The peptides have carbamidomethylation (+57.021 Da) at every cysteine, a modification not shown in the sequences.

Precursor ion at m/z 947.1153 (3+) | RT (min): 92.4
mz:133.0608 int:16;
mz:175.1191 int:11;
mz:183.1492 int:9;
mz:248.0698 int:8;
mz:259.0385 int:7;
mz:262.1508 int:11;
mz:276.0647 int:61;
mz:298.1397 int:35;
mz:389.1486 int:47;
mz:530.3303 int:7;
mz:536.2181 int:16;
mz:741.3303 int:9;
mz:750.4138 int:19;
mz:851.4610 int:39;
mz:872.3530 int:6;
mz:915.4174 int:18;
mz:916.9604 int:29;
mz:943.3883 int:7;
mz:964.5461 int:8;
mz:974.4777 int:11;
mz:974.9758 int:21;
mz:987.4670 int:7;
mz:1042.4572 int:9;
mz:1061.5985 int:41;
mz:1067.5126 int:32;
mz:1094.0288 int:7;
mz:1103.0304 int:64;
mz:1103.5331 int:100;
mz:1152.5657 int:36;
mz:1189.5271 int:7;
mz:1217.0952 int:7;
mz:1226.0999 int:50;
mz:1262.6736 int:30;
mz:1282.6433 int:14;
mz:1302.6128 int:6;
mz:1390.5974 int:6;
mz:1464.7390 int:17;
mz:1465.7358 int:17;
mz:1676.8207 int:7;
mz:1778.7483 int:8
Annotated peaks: 175.1191 is y1 | 530.3303 is y4 | 750.4138 is y6 | 851.4610 is y7 | 964.5461 is y8 | 1061.5985 is y9 | 1262.6736 is y12 | 1464.7390 is y14 | 1676.8207 is y16 | 916.9604 is y17^2 | 974.4777 is y18^2 | 1067.5126 is y19^2 | 1103.0304 is y20^2 | 1152.5657 is y21^2 | 1226.0999 is y22^2 | 1282.6433 is y23^2 | 276.0647 is b2 | 389.1486 is b3 | 536.2181 is b4 | 1778.7483 is b16 | 1094.0288 is y20-H2O^2 | 1217.0952 is y22-H2O^2 | 248.0698 is a2 | 974.9758 is y18^2 13C | 1103.5331 is y20^2 13C | 1465.7358 is y14 13C
Likeliest peptide: DCIFVAWDRPDSDGGSPITGYLIER
Posterior probability: 99%
Modifications: only the fixed ones
Formula: C125H187N33O41S
Theoretical neutral mass: 2838.3283 Da
Bonds covered: 16 of 24
Protein: Titin (Ttn, A2ASS6)
Position in protein: 20895-20919
Order not shown by the fragments: D1-C2, P10-D11, S12-D13, G14-S16, G20-Y21, L22-E24

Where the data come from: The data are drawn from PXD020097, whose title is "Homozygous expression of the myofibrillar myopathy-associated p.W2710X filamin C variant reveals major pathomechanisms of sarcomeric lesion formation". This one is from Mus musculus. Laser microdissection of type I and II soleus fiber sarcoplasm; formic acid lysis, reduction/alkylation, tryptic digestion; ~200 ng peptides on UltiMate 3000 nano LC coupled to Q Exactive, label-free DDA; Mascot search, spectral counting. Experimental condition: material: soleus muscle fiber sarcoplasm, laser-microdissected; extract: tryptic digest. Proteolytic enzyme: trypsin. The instrument was Q Exactive.